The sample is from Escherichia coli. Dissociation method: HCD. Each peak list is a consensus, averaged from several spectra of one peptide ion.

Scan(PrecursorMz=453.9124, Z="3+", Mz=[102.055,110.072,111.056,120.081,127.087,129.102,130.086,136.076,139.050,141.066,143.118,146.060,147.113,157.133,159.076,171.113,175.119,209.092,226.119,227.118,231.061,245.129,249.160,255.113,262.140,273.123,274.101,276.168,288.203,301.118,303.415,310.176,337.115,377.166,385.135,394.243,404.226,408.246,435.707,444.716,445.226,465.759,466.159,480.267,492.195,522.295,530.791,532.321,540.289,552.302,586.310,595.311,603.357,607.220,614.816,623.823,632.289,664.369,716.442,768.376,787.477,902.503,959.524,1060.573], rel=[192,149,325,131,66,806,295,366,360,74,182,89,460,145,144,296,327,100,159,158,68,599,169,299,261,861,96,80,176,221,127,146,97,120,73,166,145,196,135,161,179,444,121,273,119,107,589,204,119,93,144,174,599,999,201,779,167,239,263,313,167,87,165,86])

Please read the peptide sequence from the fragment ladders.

At charge 3+, a precursor m/z of 453.9124 gives a neutral mass of 1358.715 Da.

y ions read from the C-terminal end; the starting point is water plus a proton (19.018):
y1 175.119: +156.101 = R
y2 276.168: +101.049 = T
y3 404.226: +128.058 = Q
y4 532.321: +128.095 = K
y5 603.357: +71.036 = A
y6 716.442: +113.085 = L/I
y7 787.477: +71.035 = A
y8 902.503: +115.026 = D
y9 959.524: +57.021 = G
y10 1060.573: +101.049 = T
From the end of the y ladder to the whole peptide (MH+): 299.15 = a gap (could be L/I + W, in either order)

Partial sequence: <gap 299.15>TGDALAKQTR. L = Leu or Ile.

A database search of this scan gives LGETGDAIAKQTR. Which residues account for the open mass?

299.15: LGE, 299.148 by calculation
Peptide mass: 1358.715 Da (calculated).

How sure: confident
Ion assignments: immonium E = 102.055; a2 = 143.118; b2 = 171.113; y1 = 175.119; int(TGD) = 274.101; y2 = 276.168; y7^2+ = 394.243; y3 = 404.226; y9^2+ = 480.267; y10^2+ = 530.791; y4 = 532.321; y11^2+ = 595.311; y5 = 603.357; y12-H2O^2+ = 614.816; y12^2+ = 623.823; y6 = 716.442; y7 = 787.477; y8 = 902.503; y9 = 959.524; y10 = 1060.573